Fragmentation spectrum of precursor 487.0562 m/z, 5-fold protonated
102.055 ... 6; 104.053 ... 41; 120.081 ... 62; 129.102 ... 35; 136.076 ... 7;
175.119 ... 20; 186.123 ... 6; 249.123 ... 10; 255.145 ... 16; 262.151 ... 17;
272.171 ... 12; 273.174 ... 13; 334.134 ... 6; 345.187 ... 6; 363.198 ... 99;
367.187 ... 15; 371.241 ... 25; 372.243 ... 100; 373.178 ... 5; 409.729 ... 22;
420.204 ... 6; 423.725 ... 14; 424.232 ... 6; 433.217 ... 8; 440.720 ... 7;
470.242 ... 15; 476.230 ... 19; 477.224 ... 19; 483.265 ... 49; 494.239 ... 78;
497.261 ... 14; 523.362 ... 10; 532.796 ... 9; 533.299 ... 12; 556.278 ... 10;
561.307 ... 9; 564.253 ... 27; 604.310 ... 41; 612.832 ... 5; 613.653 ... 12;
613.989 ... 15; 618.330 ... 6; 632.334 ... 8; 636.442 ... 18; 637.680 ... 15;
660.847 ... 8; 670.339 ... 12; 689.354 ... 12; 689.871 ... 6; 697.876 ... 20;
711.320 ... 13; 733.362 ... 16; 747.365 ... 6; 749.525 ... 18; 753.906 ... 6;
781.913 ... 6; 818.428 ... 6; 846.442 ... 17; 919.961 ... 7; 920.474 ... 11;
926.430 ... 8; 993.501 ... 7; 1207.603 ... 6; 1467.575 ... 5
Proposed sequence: RFEKGDIFVDLGKFEGVMTSR, 99%
Elemental formula: C109H171N29O32S | Monoisotopic mass: 2430.2366 Da | Error: +3.3 ppm | Matched intensity: 52% | Bond coverage: 16 of 20 | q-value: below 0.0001 | From protein: Transcription termination/antitermination protein NusA (nusA, B2UQQ4) | Protein positions: 149-169 | Protein's organism: Akkermansia muciniphila | Residues the ladder does not order: R1-E3, F14-G16
Identified fragments: 175.12: y1; 262.15: y2; 363.20: y3; 494.24: y4; 926.43: y8; 556.28: y10^2; 612.83: y11^2; 670.34: y12^2; 433.22: b3; 561.31: b4; 618.33: b5; 733.36: b6; 367.19: b6^2; 846.44: b7; 423.73: b7^2; 993.50: b8; 497.26: b8^2; 1207.60: b10; 604.31: b10^2; 660.85: b11^2; 689.35: b12^2; 919.96: b16^2; 613.65: b16^3; 345.19: y3-18; 476.23: y4-18; 818.43: b14-17^2; 186.12: int KG; 102.06: imm. E; 104.05: imm. M; 120.08: imm. F; 613.99: b16^3 M+1

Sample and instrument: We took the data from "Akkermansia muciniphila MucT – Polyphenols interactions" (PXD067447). The sample material stems from Akkermansia muciniphila ATCC BAA-835. The sample: strain: MucT (ATCC BAA-835); material: cells; medium: basal medium; treatment: vehicle control; time: 12 h. Protein digestion was performed with trypsin. MS/MS on Orbitrap Exploris 480, fragmentation by HCD.